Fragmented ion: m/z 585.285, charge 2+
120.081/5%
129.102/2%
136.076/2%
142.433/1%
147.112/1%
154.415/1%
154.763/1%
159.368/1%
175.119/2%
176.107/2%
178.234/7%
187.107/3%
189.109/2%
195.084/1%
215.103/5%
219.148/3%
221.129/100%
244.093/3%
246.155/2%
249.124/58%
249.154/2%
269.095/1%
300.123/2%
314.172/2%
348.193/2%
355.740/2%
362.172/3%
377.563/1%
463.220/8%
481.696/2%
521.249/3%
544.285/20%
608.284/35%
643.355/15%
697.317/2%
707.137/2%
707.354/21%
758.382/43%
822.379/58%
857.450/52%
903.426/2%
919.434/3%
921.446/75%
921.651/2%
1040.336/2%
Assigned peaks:
ion	m/z
immonium F	120.081
y1	175.119
int VS	187.107
int VD	215.103
a2	221.129
y2	246.155
b2	249.124
int VDV	314.172
b3	348.193
int FVD	362.172
b4	463.220
y4	521.249
y5-CH4SO	544.285
y5	608.284
y6-CH4SO	643.355
y6	707.354
y7-CH4SO	758.382
y7	822.379
y8-CH4SO	857.450
y8	921.446
Likeliest peptide: TFVDVSQM(ox)AR - 0.99
Mods: oxidation on M8
Formula: C49H80N14O17S
Explained intensity: 91%
Backbone bonds with an ion: 7 of 9
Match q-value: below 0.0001
Precursor neutral mass: 1168.555 Da
Stretches of unproven order: T1-F2, Q7-M8

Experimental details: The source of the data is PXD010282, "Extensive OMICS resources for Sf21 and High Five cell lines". Species in the dataset: Spodoptera frugiperda and Trichoplusia ni. The sample: strain: High Five; material: cells; extract: tryptic peptides, high pH reversed-phase prefractionated; method: MaxQuant Andromeda peak list, HCD FTMS. Digestion was done with trypsin. Charge deconvolution was applied to those fragments whose charge was readable.